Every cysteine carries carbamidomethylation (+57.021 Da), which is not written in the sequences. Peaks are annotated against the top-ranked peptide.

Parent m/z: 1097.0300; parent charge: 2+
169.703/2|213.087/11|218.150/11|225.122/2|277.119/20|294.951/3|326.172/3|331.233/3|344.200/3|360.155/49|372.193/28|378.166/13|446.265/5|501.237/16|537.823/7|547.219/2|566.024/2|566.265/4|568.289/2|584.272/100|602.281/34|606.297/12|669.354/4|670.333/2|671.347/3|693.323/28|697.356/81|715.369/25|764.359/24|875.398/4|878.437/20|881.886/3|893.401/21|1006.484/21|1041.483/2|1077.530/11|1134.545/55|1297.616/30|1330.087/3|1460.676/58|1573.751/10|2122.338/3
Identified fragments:
218.15	y2
225.12	b2-H2O
277.12	internal-FE
331.23	y3
360.16	internal-FET-H2O
372.19	b3-H2O
378.17	internal-FET
446.27	y4
501.24	b4-H2O
602.28	b5-H2O
606.30	y5
693.32	y6
715.37	b6-H2O
764.36	y7
875.40	y8-H2O
878.44	b7-H2O
893.40	y8
1006.48	y9
1041.48	b8-H2O
1077.53	y10
1134.55	y11
1297.62	y12
1460.68	y13
1573.75	y14
Peptide call: Q[Deamidated]IFETIYYGALEASCDLAK
Match probability: 90%
Competing matches: QIFETIYYGALEASCDLAK as its M+1 isotope - 10%
The 1 Da shift has two readings: isotope or deamidation.
Modifications: deamidation on Q1
Calculated monoisotopic mass: 2192.0347 Da
Intensity explained: 68%
Source protein: Ribonucleoside-diphosphate reductase large subunit (RRM1, P23921)
Position in protein: 530-548

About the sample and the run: The sample under study is from Homo sapiens. Conditions of this sample: material: erythroid cells differentiated from umbilical cord blood; fraction: SCX fraction 1; method: label-free, Q Exactive. Digested with trypsin. Ion dissociation was performed by HCD.